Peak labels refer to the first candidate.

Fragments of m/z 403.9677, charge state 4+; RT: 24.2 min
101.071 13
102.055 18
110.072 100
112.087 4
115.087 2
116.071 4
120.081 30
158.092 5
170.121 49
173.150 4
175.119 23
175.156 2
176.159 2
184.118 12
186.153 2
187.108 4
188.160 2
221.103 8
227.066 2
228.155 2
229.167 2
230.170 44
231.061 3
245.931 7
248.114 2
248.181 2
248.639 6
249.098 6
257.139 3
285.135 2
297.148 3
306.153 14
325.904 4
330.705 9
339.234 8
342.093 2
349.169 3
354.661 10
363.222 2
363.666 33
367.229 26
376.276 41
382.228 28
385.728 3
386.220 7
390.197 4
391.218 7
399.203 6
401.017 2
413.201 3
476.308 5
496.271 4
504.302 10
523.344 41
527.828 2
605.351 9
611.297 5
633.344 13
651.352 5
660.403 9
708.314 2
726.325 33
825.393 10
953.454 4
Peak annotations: [(376.276, "y1+"), (523.344, "y2+"), (660.403, "y3+"), (330.705, "y3++"), (367.229, "b1+"), (184.118, "b1++"), (496.271, "b2+"), (248.639, "b2++"), (611.297, "b3+"), (306.153, "b3++"), (726.325, "b4+"), (363.666, "b4++"), (825.393, "b5+"), (413.201, "b5++"), (953.454, "b6+"), (386.220, "y4-NH3++"), (297.148, "b3-H2O++"), (708.314, "b4-H2O+"), (354.661, "b4-H2O++"), (339.234, "a1+"), (231.061, "internal DD"), (257.139, "internal HF-CO"), (285.135, "internal HF"), (101.071, "imm(Q)"), (102.055, "imm(E)"), (110.072, "imm(H)"), (120.081, "imm(F)"), (230.170, "intact tag")]
Leading candidate: [TMT6plex]-HEDDVQHFK[TMT6plex]
Match confidence: 99%
Lower-ranked matches: none close
Chemical formula: C66[13C]8H111N17[15N]2O21; Calculated mass: 1611.8411 Da; Mass error: +0.4 ppm; Share of listed intensity explained: 67%; Bonds covered: 8 of 8; From protein: Adapter protein GRID (Grap2, Q3KR57); Residues: 98-106; Precursor neutral mass: 1611.842 Da

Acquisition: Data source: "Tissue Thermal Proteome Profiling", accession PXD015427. The analysed material came from Rattus norvegicus. The proteins were cleaved with trypsin. MS2 spectra: HCD, acquired on Q Exactive.